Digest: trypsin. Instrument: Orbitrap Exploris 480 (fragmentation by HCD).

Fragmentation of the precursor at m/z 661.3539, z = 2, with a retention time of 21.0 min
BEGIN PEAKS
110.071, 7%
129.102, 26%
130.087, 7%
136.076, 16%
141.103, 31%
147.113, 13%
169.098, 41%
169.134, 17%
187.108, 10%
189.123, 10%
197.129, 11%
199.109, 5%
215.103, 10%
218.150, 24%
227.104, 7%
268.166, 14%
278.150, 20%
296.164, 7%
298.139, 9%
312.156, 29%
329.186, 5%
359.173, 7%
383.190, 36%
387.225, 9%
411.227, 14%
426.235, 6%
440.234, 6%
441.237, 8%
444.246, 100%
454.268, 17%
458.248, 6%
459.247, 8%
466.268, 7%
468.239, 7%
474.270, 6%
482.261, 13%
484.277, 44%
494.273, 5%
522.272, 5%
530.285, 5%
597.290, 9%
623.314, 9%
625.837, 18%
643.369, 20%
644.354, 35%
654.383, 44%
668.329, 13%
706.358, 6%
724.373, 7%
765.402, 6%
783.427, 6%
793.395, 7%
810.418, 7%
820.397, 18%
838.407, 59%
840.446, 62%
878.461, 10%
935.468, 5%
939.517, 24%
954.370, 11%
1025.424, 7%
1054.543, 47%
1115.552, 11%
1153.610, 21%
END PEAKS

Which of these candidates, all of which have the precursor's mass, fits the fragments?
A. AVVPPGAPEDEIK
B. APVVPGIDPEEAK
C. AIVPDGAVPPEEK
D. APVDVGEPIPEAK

Select D (APVDVGEPIPEAK). Matched b and y ions: 2 for A, 7 for B, 2 for C and 16 for D.

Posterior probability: 0.99
Fragment ions: y1+ = 147.113, y2+ = 218.150, y4+ = 444.246, y6+ = 654.383, y7+ = 783.427, y8+ = 840.446, y9+ = 939.517, y10+ = 1054.543, y11+ = 1153.610, y12++ = 625.837, b2+ = 169.098, b3+ = 268.166, b4+ = 383.190, b5+ = 482.261, b7+ = 668.329, b9+ = 878.461, y1-H2O+ = 129.102, y1-NH3+ = 130.087, y3-H2O+ = 329.186, y4-H2O+ = 426.235, a2+ = 141.103, a5+ = 454.268, internal-PV-CO = 169.134, internal-VD-CO = 187.108, internal-PV = 197.129, internal-EP-CO = 199.109, internal-VD = 215.103, internal-EP = 227.104, internal-PEA = 298.139, internal-PVD = 312.156, internal-PVDV = 411.227, internal-PVDVGE = 597.290